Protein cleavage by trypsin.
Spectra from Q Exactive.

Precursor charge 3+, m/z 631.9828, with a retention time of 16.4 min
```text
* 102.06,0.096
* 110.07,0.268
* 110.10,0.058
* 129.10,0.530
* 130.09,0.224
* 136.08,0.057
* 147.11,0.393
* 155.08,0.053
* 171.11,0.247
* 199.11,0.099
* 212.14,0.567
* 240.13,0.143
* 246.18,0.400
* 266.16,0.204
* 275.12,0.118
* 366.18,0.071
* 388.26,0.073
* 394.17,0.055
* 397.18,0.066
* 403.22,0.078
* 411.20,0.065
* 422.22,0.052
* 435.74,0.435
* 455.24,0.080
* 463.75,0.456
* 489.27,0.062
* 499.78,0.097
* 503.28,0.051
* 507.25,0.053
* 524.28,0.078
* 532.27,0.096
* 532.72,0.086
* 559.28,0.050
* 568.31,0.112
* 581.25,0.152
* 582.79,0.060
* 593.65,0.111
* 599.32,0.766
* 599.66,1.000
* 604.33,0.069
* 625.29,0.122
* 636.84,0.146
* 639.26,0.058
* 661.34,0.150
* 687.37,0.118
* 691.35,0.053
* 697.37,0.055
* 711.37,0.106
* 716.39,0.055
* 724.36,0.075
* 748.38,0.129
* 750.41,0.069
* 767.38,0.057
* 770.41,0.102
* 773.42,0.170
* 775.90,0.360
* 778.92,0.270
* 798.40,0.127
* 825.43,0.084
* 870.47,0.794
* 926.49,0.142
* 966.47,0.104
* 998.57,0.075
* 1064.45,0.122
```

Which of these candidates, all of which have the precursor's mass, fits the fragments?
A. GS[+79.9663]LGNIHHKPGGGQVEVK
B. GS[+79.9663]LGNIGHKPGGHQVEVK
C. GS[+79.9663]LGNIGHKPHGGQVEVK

Answer: A

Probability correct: 99%
Assignments:
147.11  y1
246.18  y2
716.39  y7
773.42  y8
870.47  y9
435.74  y9^2
998.57  y10
499.78  y10^2
568.31  y11^2
636.84  y12^2
750.41  y14^2
778.92  y15^2
129.10  y1-H2O
130.09  y1-NH3
770.41  y15-NH3^2
240.13  b3-H3PO4
411.20  b5-H3PO4
524.28  b6-H3PO4
661.34  b7-H3PO4
798.40  b8-H3PO4
926.49  b9-H3PO4
463.75  b9-H3PO4^2
711.37  b15-H3PO4^2
775.90  b16-H3PO4^2
825.43  b17-H3PO4^2
599.32  precursor-H3PO4^3
155.08  int PG
171.11  int LG
266.16  int HK
275.12  int HH
397.18  int PGGGQ
403.22  int HHK
422.22  int GNIH
102.06  imm E
110.07  imm H
599.66  precursor-H3PO4^3 13C